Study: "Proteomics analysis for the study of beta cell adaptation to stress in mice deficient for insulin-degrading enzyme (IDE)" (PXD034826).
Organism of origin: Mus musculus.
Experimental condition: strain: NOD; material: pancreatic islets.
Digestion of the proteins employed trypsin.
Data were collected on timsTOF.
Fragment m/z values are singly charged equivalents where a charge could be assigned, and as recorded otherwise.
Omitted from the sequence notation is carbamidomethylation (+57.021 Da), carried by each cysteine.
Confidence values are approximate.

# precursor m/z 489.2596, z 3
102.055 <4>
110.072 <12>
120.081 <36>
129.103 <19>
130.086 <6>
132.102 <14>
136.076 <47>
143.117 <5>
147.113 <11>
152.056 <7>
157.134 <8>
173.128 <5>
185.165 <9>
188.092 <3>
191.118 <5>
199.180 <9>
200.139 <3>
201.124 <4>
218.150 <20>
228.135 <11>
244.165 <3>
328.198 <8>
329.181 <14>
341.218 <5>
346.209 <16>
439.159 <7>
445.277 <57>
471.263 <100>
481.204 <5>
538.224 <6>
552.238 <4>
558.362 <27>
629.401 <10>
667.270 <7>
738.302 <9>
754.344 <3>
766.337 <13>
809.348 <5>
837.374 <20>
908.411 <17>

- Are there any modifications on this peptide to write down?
  No modifications to list.

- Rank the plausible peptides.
  VGEHDLDAAIVQAK (confidence 99%)

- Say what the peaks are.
  imm(E) 102.055 | imm(H) 110.072 | a(2) 129.103 | y(1)-NH3 130.086 | y(1) 147.113 | y(2)-H2O 200.139 | y(2)-NH3 201.124 | y(2) 218.150 | internal VQ 228.135 | y(3)-H2O 328.198 | y(3)-NH3 329.181 | internal IVQ 341.218 | y(3) 346.209 | internal GEHD 439.159 | y(4) 445.277 | internal HDLD 481.204 | b(5) 538.224 | y(5) 558.362 | y(6) 629.401 | b(7) 766.337 | b(8) 837.374 | b(9) 908.411

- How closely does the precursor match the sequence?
  Calculation gives m/z 489.2597, hence an error of -0.2 ppm.

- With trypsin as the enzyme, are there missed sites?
  It has none.

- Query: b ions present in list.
  b5, b7, b8 and b9.